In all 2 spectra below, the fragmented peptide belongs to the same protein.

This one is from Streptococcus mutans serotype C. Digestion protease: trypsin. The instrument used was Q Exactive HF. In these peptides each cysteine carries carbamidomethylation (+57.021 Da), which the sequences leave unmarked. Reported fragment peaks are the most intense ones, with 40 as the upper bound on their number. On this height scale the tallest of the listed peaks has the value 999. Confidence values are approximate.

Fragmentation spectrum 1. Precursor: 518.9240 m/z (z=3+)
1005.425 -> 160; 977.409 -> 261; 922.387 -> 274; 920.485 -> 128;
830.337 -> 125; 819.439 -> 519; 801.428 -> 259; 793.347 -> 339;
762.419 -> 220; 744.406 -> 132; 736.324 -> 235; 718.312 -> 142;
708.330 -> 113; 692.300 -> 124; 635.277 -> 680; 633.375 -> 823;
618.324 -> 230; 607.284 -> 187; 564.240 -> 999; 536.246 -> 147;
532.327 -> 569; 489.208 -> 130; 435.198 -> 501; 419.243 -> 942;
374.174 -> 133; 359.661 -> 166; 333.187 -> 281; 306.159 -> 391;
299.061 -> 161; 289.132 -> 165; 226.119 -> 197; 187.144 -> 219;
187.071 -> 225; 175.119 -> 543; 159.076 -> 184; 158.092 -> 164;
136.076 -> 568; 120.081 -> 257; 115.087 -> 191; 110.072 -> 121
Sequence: RYDEATGETLLMR
Confidence in the match: near certain
Other candidates: none in contention
Assigned peaks:
immonium Y: 136.076
y1-NH3+: 158.092
int TG: 159.076
y1+: 175.119
int GE: 187.071
y2-NH3+: 289.132
y2+: 306.159
b6-H2O++: 359.661
y3+: 419.243
b3+: 435.198
y4+: 532.327
a4+: 536.246
b4+: 564.240
a5+: 607.284
y5+: 633.375
b5+: 635.277
a6+: 708.330
b6-H2O+: 718.312
b6+: 736.324
y6-H2O+: 744.406
y6+: 762.419
b7+: 793.347
y7-H2O+: 801.428
y7+: 819.439
y8+: 920.485
b8+: 922.387
b9-H2O+: 1005.425

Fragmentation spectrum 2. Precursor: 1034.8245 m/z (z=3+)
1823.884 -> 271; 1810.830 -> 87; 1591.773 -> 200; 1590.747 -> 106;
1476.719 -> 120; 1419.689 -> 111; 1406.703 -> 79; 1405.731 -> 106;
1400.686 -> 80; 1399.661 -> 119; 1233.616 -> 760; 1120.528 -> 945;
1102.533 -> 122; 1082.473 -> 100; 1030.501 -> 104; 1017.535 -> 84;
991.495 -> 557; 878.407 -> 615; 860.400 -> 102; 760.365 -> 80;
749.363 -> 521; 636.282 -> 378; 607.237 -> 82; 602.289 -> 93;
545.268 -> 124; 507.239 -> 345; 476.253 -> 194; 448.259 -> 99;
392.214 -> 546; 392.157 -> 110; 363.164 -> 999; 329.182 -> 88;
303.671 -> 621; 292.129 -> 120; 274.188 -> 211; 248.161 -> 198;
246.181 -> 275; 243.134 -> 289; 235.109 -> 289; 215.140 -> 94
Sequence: AYQISQFDEPIGYNGWIEIELEDGSTK
Confidence in the match: near certain
Other candidates: none in contention
Assigned peaks:
int IE-CO: 215.140
b2+: 235.109
int IE: 243.134
y2+: 248.161
int YQ: 292.129
int QIS: 329.182
b3+: 363.164
int GYNG: 392.157
y4+: 392.214
b4+: 476.253
y5+: 507.239
b5-H2O+: 545.268
int PIGYNG: 602.289
y6+: 636.282
y7+: 749.363
y8-H2O+: 860.400
y8+: 878.407
y9+: 991.495
b9+: 1082.473
y10-H2O+: 1102.533
y10+: 1120.528
y11+: 1233.616
y12+: 1419.689
y13+: 1476.719
y14+: 1590.747
y16+: 1810.830

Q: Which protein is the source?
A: Aspartyl/glutamyl-tRNA(Asn/Gln) amidotransferase subunit B (gatB, Q8DSG6).

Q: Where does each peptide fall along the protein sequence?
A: AYQISQFDEPIGYNGWIEIELEDGSTK (89-115), RYDEATGETLLMR (249-261).

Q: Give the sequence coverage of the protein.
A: Together they cover 40 out of 479 residues (8%).